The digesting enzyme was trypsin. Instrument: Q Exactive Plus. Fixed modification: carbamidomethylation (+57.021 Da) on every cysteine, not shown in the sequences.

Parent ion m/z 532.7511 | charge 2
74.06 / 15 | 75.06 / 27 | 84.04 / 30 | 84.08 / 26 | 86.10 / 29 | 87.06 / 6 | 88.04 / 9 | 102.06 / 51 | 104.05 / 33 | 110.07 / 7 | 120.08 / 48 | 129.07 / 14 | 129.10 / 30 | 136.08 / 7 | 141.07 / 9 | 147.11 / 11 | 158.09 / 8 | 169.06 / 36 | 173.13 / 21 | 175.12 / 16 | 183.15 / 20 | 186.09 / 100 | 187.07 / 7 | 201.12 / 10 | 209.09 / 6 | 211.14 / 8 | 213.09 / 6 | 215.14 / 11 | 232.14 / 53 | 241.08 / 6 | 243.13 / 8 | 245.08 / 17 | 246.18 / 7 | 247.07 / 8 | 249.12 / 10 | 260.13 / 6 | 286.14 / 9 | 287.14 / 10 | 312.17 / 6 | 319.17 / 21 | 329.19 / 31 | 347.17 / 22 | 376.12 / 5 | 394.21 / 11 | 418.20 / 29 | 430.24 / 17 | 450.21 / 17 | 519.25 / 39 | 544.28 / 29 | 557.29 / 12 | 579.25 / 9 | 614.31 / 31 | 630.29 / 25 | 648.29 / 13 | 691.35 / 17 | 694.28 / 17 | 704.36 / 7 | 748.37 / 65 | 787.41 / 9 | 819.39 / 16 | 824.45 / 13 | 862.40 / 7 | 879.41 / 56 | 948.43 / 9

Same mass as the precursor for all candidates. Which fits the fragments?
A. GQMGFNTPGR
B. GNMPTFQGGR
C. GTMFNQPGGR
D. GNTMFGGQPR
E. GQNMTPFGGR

A, which is GQMGFNTPGR. b and y ion matches: 9 for A, 3 for B, 2 for C, 1 for D and 4 for E.

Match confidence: very high
Ions assigned: {"74.06": "imm(T)", "84.04": "imm(Q-NH3)", "87.06": "imm(N)", "104.05": "imm(M)", "120.08": "imm(F)", "158.09": "a2", "169.06": "b2-NH3", "175.12": "y1", "186.09": "b2", "232.14": "y2", "312.17": "y3-NH3", "329.19": "y3", "430.24": "y4", "544.28": "y5", "691.35": "y6", "748.37": "y7", "879.41": "y8"}